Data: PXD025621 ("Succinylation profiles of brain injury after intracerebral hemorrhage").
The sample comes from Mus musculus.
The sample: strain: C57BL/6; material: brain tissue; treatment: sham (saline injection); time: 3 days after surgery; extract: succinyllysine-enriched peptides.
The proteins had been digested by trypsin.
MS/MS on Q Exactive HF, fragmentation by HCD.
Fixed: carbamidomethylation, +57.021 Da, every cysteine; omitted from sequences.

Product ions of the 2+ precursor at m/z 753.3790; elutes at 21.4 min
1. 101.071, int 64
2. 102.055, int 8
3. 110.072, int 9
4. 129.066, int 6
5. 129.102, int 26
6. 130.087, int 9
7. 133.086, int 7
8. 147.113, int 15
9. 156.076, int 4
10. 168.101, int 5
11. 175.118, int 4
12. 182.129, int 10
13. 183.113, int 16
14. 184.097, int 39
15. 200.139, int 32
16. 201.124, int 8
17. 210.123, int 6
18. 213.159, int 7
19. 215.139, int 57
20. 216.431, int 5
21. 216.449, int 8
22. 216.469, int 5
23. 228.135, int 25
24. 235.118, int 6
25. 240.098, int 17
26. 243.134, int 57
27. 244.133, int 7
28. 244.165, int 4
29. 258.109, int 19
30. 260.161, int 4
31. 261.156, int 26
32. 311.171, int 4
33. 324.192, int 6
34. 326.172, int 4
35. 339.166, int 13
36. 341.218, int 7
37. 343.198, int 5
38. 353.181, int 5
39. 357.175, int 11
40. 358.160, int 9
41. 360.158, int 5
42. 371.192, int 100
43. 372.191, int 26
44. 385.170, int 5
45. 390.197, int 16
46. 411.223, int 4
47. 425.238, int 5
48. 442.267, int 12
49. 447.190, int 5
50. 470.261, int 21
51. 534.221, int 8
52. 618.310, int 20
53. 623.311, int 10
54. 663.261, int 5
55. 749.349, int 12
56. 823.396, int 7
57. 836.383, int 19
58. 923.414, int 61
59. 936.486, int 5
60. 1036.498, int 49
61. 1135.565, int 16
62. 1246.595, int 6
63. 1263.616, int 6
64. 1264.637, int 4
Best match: LEQVLSSMK(succ)ENK
Probability: 0.99
Not ruled out: none
PTMs: succinylation on K9; Elemental formula: C63H108N16O24S; Theoretical neutral mass: 1504.7443 Da; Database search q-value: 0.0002; Precursor neutral mass: 1504.743 Da
Annotated peaks:
1. 101.071, int 64 <imm. Q>
2. 102.055, int 8 <imm. E>
3. 110.072, int 9 <n/a>
4. 129.066, int 6 <n/a>
5. 129.102, int 26 <y1-H2O>
6. 130.087, int 9 <y1-NH3>
7. 133.086, int 7 <n/a>
8. 147.113, int 15 <y1>
9. 156.076, int 4 <n/a>
10. 168.101, int 5 <n/a>
11. 175.118, int 4 <n/a>
12. 182.129, int 10 <n/a>
13. 183.113, int 16 <internal LS-H2O>
14. 184.097, int 39 <n/a>
15. 200.139, int 32 <internal QV-CO>
16. 201.124, int 8 <internal LS>
17. 210.123, int 6 <n/a>
18. 213.159, int 7 <internal VL>
19. 215.139, int 57 <a2>
20. 216.431, int 5 <n/a>
21. 216.449, int 8 <n/a>
22. 216.469, int 5 <n/a>
23. 228.135, int 25 <internal QV>
24. 235.118, int 6 <n/a>
25. 240.098, int 17 <internal EQ-H2O>
26. 243.134, int 57 <b2>
27. 244.133, int 7 <n/a>
28. 244.165, int 4 <n/a>
29. 258.109, int 19 <internal EQ>
30. 260.161, int 4 <n/a>
31. 261.156, int 26 <y2>
32. 311.171, int 4 <n/a>
33. 324.192, int 6 <n/a>
34. 326.172, int 4 <n/a>
35. 339.166, int 13 <internal EQV-H2O>
36. 341.218, int 7 <internal QVL>
37. 343.198, int 5 <a3>
38. 353.181, int 5 <b3-H2O>
39. 357.175, int 11 <internal EQV>
40. 358.160, int 9 <internal K(succ)E>
41. 360.158, int 5 <internal MK(succ)>
42. 371.192, int 100 <b3>
43. 372.191, int 26 <y3-H2O>
44. 385.170, int 5 <n/a>
45. 390.197, int 16 <y3>
46. 411.223, int 4 <n/a>
47. 425.238, int 5 <n/a>
48. 442.267, int 12 <a4>
49. 447.190, int 5 <internal SMK(succ)>
50. 470.261, int 21 <b4>
51. 534.221, int 8 <internal SSMK(succ)>
52. 618.310, int 20 <y4>
53. 623.311, int 10 <b10²⁺>
54. 663.261, int 5 <n/a>
55. 749.349, int 12 <y5>
56. 823.396, int 7 <n/a>
57. 836.383, int 19 <y6>
58. 923.414, int 61 <y7>
59. 936.486, int 5 <n/a>
60. 1036.498, int 49 <y8>
61. 1135.565, int 16 <y9>
62. 1246.595, int 6 <y10-NH3>
63. 1263.616, int 6 <y10>
64. 1264.637, int 4 <n/a>